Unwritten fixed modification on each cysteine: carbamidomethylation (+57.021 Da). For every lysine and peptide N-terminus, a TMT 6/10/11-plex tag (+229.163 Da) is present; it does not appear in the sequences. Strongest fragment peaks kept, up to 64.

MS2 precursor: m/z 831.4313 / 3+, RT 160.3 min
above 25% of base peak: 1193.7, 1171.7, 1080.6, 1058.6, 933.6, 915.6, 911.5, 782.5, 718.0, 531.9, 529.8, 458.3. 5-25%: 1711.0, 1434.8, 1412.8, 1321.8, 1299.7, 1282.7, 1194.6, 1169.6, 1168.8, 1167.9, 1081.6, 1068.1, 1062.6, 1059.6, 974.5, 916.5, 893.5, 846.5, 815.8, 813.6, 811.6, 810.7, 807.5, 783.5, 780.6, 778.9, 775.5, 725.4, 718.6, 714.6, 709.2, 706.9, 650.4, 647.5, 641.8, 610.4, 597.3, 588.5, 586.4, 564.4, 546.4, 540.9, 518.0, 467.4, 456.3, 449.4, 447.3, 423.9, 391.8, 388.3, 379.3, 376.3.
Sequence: GTTGTQASFLQLFEGDD(-h2o)HK
Certainty: likely
Alternatives: GTTGTQASFLQLFEGD(-h2o)DHK - long shot
Too few site-determining ions to place the modification firmly.
Protein's organism: Homo sapiens
Measured neutral mass: 2491.272 Da
Ion assignments (top candidate): 376.3 = y1, 388.3 = b2, 391.8 = y5^2, 423.9 = b7^2, 456.3 = y6^2, 467.4 = b8^2, 529.8 = y7^2, 531.9 = b9-H2O^2, 540.9 = b9^2, 546.4 = b4, 586.4 = y8^2, 588.5 = b10-H2O^2, 597.3 = b10^2, 610.4 = y3, 647.5 = b5, 650.4 = y9^2, 706.9 = y10^2, 718.0 = b12^2, 725.4 = y4, 775.5 = b6, 780.6 = y11^2, 782.5 = y5, 783.5 = y5+i, 846.5 = b7, 893.5 = y6-H2O, 911.5 = y6, 915.6 = b8-H2O, 933.6 = b8, 1058.6 = y7, 1059.6 = y7+i, 1062.6 = b9-H2O, 1080.6 = b9, 1081.6 = b9+i, 1171.7 = y8, 1193.7 = b10, 1194.6 = b10+i, 1282.7 = y9-NH3, 1299.7 = y9, 1321.8 = b11, 1412.8 = y10, 1434.8 = b12, 1711.0 = b14

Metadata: The sample comes from Homo sapiens. Conditions of this sample: run type: fraction series; strain: Jurkat; material: cells; health: T-cell acute lymphoblastic leukemia cell line; time: 4 hours; tmt channels: vehicle (DMSO) x3, ALV1 1 µM, ALV2 1 µM; fraction: 15. Enzymatic digestion was performed using trypsin. The measurements used Orbitrap Fusion Lumos as the mass spectrometer and CID for fragmentation. Fragments were measured at unit resolution, so match them within 0.5 m/z.